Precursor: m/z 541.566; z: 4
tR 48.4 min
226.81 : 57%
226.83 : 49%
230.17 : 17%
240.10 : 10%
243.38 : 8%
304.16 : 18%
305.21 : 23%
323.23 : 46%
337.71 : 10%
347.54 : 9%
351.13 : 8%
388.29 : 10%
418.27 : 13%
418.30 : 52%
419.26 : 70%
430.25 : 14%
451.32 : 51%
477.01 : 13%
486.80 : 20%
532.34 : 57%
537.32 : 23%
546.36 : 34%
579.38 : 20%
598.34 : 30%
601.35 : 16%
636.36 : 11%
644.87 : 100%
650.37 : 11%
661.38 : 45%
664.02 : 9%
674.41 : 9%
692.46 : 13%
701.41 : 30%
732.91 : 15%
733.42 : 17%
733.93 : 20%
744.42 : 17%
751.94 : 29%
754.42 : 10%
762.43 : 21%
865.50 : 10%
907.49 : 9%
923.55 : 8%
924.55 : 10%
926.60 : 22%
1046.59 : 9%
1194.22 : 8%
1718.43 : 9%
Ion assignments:
304.16: y2 +ER
418.27: y4^2 +K[+304.2071]V
486.80: y5^2 +H
537.32: y6^2 +T
601.35: y7^2 +Q
644.87: y8^2 +S
430.25: y8^3
701.41: y9^2 +L
751.94: y10^2 +T
419.26: b1 +[+304.2071]-N
532.34: b2 +L
661.38: b3 +E
762.43: b4 +T
636.36: y8-NH3^2
744.42: b4-H2O
305.21: cleaved tag
Peptide: [+304.2071]-NLETLSQTHK[+304.2071]VER (99%)
Modified residues: a TMTpro tag on the N-terminus and a TMTpro tag on K10; Elemental formula: C81[13C]14H161N23[15N]4O29; Intensity explained: 45%; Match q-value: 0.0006; Residues the ladder does not order: K10-V11, E12-R13

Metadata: The digest was prepared with trypsin. The instrument was Orbitrap Fusion Lumos.